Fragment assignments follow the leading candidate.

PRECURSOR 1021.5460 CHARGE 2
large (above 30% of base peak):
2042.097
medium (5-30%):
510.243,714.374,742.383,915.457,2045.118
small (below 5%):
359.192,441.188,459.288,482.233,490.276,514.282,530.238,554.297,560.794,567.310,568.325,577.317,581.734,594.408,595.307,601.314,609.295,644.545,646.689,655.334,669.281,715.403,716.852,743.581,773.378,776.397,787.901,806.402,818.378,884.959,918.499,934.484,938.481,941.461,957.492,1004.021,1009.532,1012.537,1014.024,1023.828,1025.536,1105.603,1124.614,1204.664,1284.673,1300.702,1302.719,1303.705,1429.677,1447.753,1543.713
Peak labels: 918.499: y7, 1300.702: y11, 1447.753: y12, 915.457: y16^2, 595.307: b6, 742.383: b7, 1025.536: b10, 1124.614: b11, 577.317: b6-H2O, 1012.537: precursor-H2O^2
Ranking:
  IVGSTHFPVSVYVMLHQK - 90%
Mods: none
Elemental formula: C95H148N24O24S
Matched intensity: 15%
Bond coverage: 5 of 17
Protein match: Zona pellucida-binding protein 1 (Zpbp, Q62522)
Position in protein: 62-79
Species: Mus musculus
Neutral mass: 2041.077 Da
Stretches of unproven order: I1-V2, G3-H6, P8-S10, Y12-K18

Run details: Source species: Mus musculus. Sample details: material: sperm from caudal epididymis; time: 8 weeks old; multiplexed genotypes: Tmem232 knockout and wild type. The peptides come from proteins digested with trypsin. Data acquired on timsTOF Pro. Fragments with a clear isotope pattern were recalculated as singly charged ions.